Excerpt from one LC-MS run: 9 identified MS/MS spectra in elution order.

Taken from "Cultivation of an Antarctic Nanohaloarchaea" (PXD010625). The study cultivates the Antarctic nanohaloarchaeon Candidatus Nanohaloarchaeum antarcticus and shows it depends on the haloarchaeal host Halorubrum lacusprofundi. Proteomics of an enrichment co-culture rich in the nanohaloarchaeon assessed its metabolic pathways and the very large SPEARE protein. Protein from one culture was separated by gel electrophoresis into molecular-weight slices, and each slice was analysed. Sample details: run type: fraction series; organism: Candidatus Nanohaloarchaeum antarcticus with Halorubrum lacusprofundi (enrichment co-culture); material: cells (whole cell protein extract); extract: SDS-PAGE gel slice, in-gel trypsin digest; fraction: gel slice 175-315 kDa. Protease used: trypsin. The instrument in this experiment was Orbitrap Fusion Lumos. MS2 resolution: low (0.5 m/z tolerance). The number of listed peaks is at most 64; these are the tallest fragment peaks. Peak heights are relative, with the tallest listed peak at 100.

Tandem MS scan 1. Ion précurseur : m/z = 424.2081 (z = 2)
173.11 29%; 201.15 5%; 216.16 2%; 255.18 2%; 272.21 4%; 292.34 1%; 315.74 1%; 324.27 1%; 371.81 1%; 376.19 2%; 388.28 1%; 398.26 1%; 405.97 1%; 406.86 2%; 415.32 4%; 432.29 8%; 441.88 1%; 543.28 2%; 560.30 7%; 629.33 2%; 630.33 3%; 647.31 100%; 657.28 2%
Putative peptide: SISQC[Carbamidomethyl]PR
Certainty: near certain
Not ruled out: none
Explained intensity: 88% | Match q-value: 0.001 | Measured neutral mass: 846.402 Da
Identified fragments: a2 at 173.11 | b2 at 201.15 | y2-NH3 at 255.18 | y2 at 272.21 | y3 at 432.29 | y4-NH3 at 543.28 | y4 at 560.30 | y5-NH3 at 630.33 | y5 at 647.31

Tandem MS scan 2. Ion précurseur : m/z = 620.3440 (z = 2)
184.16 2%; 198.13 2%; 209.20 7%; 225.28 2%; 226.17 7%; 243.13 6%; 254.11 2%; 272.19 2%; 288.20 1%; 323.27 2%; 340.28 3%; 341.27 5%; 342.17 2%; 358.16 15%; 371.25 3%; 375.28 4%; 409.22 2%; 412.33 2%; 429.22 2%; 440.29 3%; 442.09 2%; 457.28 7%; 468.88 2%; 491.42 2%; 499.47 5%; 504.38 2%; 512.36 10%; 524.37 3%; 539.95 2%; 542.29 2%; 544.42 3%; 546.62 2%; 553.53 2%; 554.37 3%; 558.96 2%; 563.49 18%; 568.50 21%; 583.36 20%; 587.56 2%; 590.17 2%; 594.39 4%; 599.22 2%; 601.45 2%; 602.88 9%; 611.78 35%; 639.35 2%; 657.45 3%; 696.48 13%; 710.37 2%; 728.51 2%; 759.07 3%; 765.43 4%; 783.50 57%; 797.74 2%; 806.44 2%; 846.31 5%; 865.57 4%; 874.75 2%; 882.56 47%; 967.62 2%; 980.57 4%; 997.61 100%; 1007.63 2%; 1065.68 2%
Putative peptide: NKDVSLAHSLR
Certainty: near certain
Not ruled out: none
Explained intensity: 77% | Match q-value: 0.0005 | Measured neutral mass: 1238.673 Da
Identified fragments: b2-NH3 at 226.17 | b2 at 243.13 | y2 at 288.20 | b3-H2O at 340.28 | b3-NH3 at 341.27 | b3 at 358.16 | y3 at 375.28 | b4-NH3 at 440.29 | b4 at 457.28 | y9(2+) at 499.47 | y4 at 512.36 | b5 at 544.42 | y10-H2O(2+) at 554.37 | y10(2+) at 563.49 | y5 at 583.36 | precursor-H2O(2+) at 611.78 | b6 at 657.45 | y6 at 696.48 | b7 at 728.51 | y7-H2O at 765.43 | y7 at 783.50 | y8 at 882.56 | y9-NH3 at 980.57 | y9 at 997.61 | b10 at 1065.68

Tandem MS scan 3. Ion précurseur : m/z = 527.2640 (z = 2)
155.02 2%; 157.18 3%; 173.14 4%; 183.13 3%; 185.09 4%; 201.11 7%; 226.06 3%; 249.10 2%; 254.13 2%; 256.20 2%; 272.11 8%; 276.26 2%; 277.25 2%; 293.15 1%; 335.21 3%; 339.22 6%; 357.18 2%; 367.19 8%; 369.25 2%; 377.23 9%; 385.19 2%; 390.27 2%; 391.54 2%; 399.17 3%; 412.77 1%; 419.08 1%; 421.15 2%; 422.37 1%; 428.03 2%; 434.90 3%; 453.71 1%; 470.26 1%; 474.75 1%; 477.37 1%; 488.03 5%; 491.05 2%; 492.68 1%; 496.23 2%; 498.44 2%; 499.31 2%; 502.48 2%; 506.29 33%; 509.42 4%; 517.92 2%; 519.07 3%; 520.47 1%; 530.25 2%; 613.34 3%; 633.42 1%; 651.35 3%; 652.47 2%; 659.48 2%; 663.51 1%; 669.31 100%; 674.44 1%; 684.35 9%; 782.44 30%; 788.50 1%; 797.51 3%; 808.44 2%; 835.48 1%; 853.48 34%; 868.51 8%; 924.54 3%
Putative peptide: EAALYETTR
Certainty: near certain
Not ruled out: none
Explained intensity: 70% | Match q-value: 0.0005 | Measured neutral mass: 1052.513 Da
Identified fragments: y1-H2O at 157.18 | a2 at 173.14 | b2-H2O at 183.13 | b2 at 201.11 | b3-H2O at 254.13 | b3 at 272.11 | y2 at 276.26 | y5(2+) at 335.21 | b4-H2O at 367.19 | y3 at 377.23 | y4 at 506.29 | y5-H2O at 651.35 | y5-H2O+i at 652.47 | y5 at 669.31 | y6 at 782.44 | y7 at 853.48 | y8 at 924.54

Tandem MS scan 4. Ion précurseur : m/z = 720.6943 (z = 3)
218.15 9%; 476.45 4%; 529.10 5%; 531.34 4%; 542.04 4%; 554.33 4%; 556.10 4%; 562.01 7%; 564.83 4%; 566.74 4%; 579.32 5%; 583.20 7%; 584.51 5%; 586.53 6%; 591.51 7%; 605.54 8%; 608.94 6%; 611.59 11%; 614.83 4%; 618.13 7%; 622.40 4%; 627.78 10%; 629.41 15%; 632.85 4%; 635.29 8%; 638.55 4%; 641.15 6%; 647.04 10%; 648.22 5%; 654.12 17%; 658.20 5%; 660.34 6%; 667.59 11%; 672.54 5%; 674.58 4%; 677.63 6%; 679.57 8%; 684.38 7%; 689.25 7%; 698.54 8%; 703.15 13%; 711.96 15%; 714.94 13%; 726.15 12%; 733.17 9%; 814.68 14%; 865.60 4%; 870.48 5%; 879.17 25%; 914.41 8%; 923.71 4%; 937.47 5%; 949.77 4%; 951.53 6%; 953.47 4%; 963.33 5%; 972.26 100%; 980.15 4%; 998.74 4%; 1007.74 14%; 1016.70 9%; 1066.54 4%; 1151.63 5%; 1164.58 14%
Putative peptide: ALNDRGERPTVPTGYEADAK
Certainty: near certain
Not ruled out: none
Explained intensity: 43% | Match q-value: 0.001 | Measured neutral mass: 2159.061 Da
Identified fragments: y2 at 218.15 | b11(2+) at 605.54 | b12(2+) at 654.12 | y13(2+) at 703.15 | precursor-H2O(3+) at 714.94 | b14(2+) at 733.17 | b15(2+) at 814.68 | b16(2+) at 879.17 | b17(2+) at 914.41 | y9 at 951.53 | b18(2+) at 972.26 | b19(2+) at 1007.74 | y11 at 1151.63

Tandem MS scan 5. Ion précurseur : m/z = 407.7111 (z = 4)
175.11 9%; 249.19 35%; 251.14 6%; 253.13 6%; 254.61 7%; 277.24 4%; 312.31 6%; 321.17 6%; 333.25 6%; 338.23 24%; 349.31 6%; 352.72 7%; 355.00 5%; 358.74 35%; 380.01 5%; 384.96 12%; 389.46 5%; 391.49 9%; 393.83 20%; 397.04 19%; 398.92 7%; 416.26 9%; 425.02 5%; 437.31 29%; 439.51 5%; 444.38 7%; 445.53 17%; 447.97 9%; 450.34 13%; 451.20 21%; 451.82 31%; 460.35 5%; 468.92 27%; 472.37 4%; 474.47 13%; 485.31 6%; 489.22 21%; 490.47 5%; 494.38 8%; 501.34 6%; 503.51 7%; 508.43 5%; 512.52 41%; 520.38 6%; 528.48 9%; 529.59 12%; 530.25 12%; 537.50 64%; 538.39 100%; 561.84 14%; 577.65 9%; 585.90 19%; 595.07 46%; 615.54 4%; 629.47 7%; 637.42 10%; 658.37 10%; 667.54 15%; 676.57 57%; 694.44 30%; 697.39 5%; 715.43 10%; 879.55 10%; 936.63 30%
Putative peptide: YIYDHGGKGVTVYR
Certainty: near certain
Not ruled out: none
Explained intensity: 60% | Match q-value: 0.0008 | Measured neutral mass: 1626.815 Da
Identified fragments: y1 at 175.11 | a2 at 249.19 | b2 at 277.24 | y2-NH3 at 321.17 | y2 at 338.23 | y10(3+) at 358.74 | y11(3+) at 397.04 | y3 at 437.31 | y9(2+) at 468.92 | y13(3+) at 489.22 | y4-H2O at 520.38 | y10-H2O(2+) at 528.48 | y10(2+) at 537.50 | y4 at 538.39 | y11-H2O(2+) at 585.90 | y11(2+) at 595.07 | y5 at 637.42 | y12-H2O(2+) at 667.54 | y12(2+) at 676.57 | y6 at 694.44 | y8 at 879.55 | y9 at 936.63

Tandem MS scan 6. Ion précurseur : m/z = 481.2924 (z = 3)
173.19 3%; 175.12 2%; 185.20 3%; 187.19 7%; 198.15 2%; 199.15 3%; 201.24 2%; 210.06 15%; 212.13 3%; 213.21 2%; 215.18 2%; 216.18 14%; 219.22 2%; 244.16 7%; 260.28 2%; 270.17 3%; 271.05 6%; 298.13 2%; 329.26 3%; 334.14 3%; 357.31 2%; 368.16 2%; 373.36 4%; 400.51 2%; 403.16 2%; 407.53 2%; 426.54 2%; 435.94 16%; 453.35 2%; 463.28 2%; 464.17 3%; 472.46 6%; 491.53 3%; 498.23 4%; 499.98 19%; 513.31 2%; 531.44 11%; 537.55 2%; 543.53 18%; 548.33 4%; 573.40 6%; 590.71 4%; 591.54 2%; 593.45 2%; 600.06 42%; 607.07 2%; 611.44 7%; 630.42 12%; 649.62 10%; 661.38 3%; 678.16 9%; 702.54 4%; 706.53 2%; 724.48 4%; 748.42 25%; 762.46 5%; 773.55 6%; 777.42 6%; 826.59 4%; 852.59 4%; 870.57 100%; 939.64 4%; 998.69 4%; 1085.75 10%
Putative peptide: SGVISKPAETVLLK
Certainty: near certain
Not ruled out: none
Explained intensity: 62% | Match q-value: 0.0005 | Measured neutral mass: 1440.855 Da
Identified fragments: y3(2+) at 187.19 | a3 at 216.18 | b3 at 244.16 | y2 at 260.28 | a4 at 329.26 | b4 at 357.31 | y3 at 373.36 | y8(2+) at 435.94 | y4 at 472.46 | y9(2+) at 499.98 | y10(2+) at 543.53 | y5 at 573.40 | y11(2+) at 600.06 | y12(2+) at 649.62 | y13(2+) at 678.16 | y6 at 702.54 | y7 at 773.55 | y8 at 870.57 | y9 at 998.69 | y10 at 1085.75

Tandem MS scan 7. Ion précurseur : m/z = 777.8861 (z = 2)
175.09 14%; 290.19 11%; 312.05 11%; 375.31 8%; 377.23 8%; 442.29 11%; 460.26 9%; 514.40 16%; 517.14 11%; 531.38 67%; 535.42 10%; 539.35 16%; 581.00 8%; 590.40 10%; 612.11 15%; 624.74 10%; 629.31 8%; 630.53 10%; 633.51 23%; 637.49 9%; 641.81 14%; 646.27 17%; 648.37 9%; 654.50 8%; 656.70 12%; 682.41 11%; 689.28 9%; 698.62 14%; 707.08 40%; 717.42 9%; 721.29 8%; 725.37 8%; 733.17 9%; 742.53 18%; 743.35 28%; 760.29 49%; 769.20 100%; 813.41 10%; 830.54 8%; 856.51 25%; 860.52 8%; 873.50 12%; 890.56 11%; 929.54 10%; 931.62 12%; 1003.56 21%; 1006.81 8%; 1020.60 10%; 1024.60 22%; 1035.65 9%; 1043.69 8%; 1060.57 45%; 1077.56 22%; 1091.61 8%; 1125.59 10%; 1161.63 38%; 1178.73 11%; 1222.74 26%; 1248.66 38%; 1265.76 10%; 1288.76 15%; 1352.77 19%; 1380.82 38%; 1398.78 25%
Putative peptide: AAFSTGFLNDARER
Certainty: near certain
Not ruled out: none
Explained intensity: 64% | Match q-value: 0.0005 | Measured neutral mass: 1553.758 Da
Identified fragments: y1 at 175.09 | b3 at 290.19 | b4 at 377.23 | y3-H2O at 442.29 | y3 or b5-H2O at 460.26 | b6-H2O at 517.14 | y4 at 531.38 | b6 at 535.42 | y9(2+) at 539.35 | y5-NH3 at 629.31 | y11(2+) at 633.51 | y5 at 646.27 | b7 at 682.41 | y12(2+) at 707.08 | y6-NH3 at 743.35 | y6 at 760.29 | precursor-H2O(2+) at 769.20 | y7-NH3 at 856.51 | y7 at 873.50 | y8-NH3 at 1003.56 | y8 at 1020.60 | b10 at 1024.60 | y9-NH3 at 1060.57 | y9 at 1077.56 | y10-NH3 at 1161.63 | y10 at 1178.73 | y11-NH3 at 1248.66 | y11 at 1265.76 | b13 at 1380.82

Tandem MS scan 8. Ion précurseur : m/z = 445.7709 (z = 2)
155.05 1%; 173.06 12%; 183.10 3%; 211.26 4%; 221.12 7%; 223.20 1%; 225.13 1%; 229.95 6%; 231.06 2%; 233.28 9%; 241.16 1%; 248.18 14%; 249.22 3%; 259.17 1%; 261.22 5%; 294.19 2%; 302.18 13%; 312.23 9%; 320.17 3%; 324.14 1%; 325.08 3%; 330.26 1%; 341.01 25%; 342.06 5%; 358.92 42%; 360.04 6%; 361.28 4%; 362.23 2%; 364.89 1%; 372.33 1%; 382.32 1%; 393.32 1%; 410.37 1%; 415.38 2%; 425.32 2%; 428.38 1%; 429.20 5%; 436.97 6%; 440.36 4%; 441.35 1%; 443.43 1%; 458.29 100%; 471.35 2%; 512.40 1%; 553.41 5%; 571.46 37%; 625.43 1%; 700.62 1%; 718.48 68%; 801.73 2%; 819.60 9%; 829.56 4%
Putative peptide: ATFLPITK
Certainty: near certain
Not ruled out: none
Explained intensity: 61% | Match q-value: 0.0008 | Measured neutral mass: 889.527 Da
Identified fragments: b2 at 173.06 | y2 at 248.18 | b3-H2O at 302.18 | b3 at 320.17 | y3 at 361.28 | precursor-H2O(2+) at 436.97 | y4-H2O at 440.36 | y4 at 458.29 | y5-H2O at 553.41 | y5 at 571.46 | y6 at 718.48 | y7 at 819.60

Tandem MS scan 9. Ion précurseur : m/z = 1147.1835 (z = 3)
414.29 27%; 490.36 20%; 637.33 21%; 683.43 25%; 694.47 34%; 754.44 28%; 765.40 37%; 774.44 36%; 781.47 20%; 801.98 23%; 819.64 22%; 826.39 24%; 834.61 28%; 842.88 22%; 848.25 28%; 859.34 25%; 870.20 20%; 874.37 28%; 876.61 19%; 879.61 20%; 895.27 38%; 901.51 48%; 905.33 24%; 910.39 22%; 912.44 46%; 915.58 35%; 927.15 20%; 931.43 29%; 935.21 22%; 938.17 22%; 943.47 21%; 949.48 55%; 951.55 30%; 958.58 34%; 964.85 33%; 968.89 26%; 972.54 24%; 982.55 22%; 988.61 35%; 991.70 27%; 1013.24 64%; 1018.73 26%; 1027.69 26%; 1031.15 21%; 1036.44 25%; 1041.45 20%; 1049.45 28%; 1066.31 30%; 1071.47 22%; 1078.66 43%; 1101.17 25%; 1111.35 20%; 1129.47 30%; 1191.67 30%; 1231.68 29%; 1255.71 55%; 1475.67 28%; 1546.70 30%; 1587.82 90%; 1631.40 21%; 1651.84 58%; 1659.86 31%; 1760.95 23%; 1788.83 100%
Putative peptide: ARADGPDAFGGTDEDALEPDALLETM[Oxidation]AGFGNSGR
Certainty: near certain
Not ruled out: none
Explained intensity: 39% | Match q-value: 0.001 | Measured neutral mass: 3438.529 Da
Identified fragments: b4 at 414.29 | y5 at 490.36 | y6 at 637.33 | b7 at 683.43 | y7 at 694.47 | b8 at 754.44 | y8 at 765.40 | y16(2+) at 826.39 | b18(2+) at 895.27 | b9 at 901.51 | y9 at 912.44 | b19(2+) at 943.47 | b10 at 958.58 | b21-H2O(2+) at 1027.69 | b21(2+) at 1036.44 | b13 at 1231.68 | y12 at 1255.71 | b15 at 1475.67 | b16 at 1546.70 | y16 at 1651.84 | b17 at 1659.86 | b18 at 1788.83